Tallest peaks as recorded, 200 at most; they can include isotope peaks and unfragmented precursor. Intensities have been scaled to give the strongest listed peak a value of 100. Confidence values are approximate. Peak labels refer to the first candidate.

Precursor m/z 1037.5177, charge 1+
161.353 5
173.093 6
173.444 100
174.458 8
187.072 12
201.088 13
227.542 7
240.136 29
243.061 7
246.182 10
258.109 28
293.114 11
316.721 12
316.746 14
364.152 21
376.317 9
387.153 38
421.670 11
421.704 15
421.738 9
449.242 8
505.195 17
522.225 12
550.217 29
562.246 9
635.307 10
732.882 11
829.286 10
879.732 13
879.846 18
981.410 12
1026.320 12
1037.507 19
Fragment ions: y2 +KV 246.18 | b2 +GE 187.07 | b3 +A 258.11 | b4 +E 387.15 | b5 +Y 550.22 | a5 522.23 | int(AEY) 364.15
Suggested sequence: GEAEYIEKV
Probability: 99%
Mods: none; Monoisotopic mass: 1036.5077 Da; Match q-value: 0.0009; Taxon: Homo sapiens; Neutral mass: 1036.510 Da

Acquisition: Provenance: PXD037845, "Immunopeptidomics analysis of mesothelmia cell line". Source species: Homo sapiens. Measurement was carried out with no protease digestion. Mass spectrometer used: Orbitrap Fusion.